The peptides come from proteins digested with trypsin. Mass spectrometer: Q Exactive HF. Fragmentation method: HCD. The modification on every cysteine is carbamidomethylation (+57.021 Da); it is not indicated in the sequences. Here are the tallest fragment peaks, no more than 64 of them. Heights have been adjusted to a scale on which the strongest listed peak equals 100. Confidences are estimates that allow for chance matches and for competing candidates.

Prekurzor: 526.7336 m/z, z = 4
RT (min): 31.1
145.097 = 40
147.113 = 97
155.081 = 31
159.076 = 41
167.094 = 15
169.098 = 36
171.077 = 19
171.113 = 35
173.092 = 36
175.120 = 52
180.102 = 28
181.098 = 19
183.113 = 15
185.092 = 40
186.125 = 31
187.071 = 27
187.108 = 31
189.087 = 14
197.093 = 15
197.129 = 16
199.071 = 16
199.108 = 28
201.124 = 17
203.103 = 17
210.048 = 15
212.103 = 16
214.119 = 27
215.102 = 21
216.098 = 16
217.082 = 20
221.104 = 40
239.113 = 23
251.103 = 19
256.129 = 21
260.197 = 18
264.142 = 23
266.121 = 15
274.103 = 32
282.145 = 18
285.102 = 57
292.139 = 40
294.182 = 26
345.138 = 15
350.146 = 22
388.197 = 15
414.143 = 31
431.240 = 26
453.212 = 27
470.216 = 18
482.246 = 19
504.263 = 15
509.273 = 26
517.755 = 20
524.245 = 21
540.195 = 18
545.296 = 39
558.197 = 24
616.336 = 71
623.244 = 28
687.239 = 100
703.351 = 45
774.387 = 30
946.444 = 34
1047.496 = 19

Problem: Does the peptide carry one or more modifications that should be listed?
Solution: Yes. Reportable: oxidation on M1.

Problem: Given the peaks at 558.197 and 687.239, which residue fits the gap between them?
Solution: A gap of 129.042 fits glutamate (E), residue mass 129.043.

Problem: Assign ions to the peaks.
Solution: 147.113 (y1) | 294.182 (y2) | 431.240 (y3) | 703.351 (y6) | 774.387 (y7) | 946.444 (y9) | 1047.496 (y10) | 524.245 (y10^2) | 285.102 (b2) | 414.143 (b3) | 558.197 (b5) | 687.239 (b6) | 221.104 (b2-CH4SO) | 350.146 (b3-CH4SO) | 623.244 (b6-CH4SO) | 274.103 (internal ESG) | 345.138 (internal ATGD) | 470.216 (internal ANHF)

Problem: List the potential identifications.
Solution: M(+15.99)HESGEPTTATGDASANHFK
Assignment confidence: 0.99

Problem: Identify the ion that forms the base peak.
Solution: At m/z 687.239: b6, corresponding to the first 6 residues (MHESGE), charge 1+.